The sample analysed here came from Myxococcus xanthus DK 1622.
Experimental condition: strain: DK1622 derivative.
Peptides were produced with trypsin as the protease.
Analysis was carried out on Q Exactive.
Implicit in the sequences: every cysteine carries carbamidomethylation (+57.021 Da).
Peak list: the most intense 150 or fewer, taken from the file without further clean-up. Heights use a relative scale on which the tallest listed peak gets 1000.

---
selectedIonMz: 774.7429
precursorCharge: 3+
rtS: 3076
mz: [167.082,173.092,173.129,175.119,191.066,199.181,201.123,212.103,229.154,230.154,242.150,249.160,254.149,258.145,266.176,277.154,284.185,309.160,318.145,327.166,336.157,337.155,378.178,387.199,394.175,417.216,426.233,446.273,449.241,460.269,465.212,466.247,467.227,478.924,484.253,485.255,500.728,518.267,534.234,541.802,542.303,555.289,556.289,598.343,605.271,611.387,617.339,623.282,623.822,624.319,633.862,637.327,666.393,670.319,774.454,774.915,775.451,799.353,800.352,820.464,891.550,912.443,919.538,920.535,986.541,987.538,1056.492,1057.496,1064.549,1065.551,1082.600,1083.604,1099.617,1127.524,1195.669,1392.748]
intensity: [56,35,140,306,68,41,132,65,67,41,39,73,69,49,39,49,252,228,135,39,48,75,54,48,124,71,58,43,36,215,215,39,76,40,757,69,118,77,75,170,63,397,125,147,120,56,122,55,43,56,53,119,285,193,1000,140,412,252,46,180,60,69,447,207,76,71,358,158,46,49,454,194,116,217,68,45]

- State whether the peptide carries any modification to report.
  No, none.

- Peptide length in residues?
  22 residues long.

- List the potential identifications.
  RPALEVPGVYLAGSLEDAPPDR
Certainty: 99%

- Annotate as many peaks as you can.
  {"484.253": "y4", "1082.600": "b10", "919.538": "b9", "555.289": "y5", "1056.492": "y10", "175.119": "y1", "666.393": "b6", "799.353": "y7", "1127.524": "y11", "460.269": "b9^2", "920.535": "b9 isotope", "1083.604": "b10 isotope", "670.319": "y6", "820.464": "b8", "541.802": "b10^2", "1057.496": "y10 isotope", "598.343": "b11^2", "173.129": "int(SL-CO)", "201.123": "int(SL)", "556.289": "y5 isotope", "467.227": "y4-NH3", "249.160": "int(YL-CO)", "485.255": "y4 isotope", "912.443": "y8", "254.149": "int(VPG)", "1195.669": "b11", "542.303": "b10^2 isotope", "633.862": "b12^2", "1065.551": "b21-H2O^2", "258.145": "int(GSL)", "277.154": "int(YL)", "387.199": "y3", "800.352": "y7 isotope", "1392.748": "b14-H2O", "466.247": "y4-H2O", "242.150": "int(LAG)"}

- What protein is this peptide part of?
  Uncharacterized protein (MXAN_5884, Q1D002), residues 138 to 159.